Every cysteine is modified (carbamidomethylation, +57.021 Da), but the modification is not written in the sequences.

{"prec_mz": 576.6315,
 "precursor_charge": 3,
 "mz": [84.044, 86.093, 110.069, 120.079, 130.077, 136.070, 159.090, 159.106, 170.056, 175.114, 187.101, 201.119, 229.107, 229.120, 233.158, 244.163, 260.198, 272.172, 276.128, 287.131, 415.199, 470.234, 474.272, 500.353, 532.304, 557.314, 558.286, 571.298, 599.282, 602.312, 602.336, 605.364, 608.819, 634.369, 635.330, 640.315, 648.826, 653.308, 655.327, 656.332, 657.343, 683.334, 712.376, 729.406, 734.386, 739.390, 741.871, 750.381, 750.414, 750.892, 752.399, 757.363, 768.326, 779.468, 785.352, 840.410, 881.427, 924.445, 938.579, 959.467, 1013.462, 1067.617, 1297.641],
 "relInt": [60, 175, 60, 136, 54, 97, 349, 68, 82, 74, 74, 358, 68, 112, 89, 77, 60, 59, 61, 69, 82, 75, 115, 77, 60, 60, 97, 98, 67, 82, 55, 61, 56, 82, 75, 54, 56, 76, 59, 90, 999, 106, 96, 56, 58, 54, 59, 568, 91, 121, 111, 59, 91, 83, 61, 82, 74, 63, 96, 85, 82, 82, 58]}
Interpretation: DIWPTRDEIQAVER
How sure: 0.99
Modifications: none
Precursor mass error: +5.1 ppm
Matched intensity: 43%
Cleavages seen: 8 of 13
From protein: Cytoplasmic aconitate hydratase (ACO1, P21399)
Location: 588-601
Fragment assignments:
- y4, 474.272
- y5, 602.336
- y8, 959.467
- y9++, 558.286
- y10++, 608.819
- y11++, 657.343
- y12++, 750.381
- b2, 229.120
- b3, 415.199
- b8, 1013.462
- y2-NH3, 287.131
- y11-NH3++, 648.826
- y12-NH3++, 741.871
- internal-PTRD, 470.234
- internal-PTRDE, 599.282
- Imm-E-H2O, 84.044
- Imm-W, 159.090

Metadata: Taxonomy: Homo sapiens. Recorded for this sample: strain: 414C2 induced pluripotent stem cell line; material: cells. The peptides come from proteins digested with trypsin. The experiment used TripleTOF 5600 as its mass spectrometer.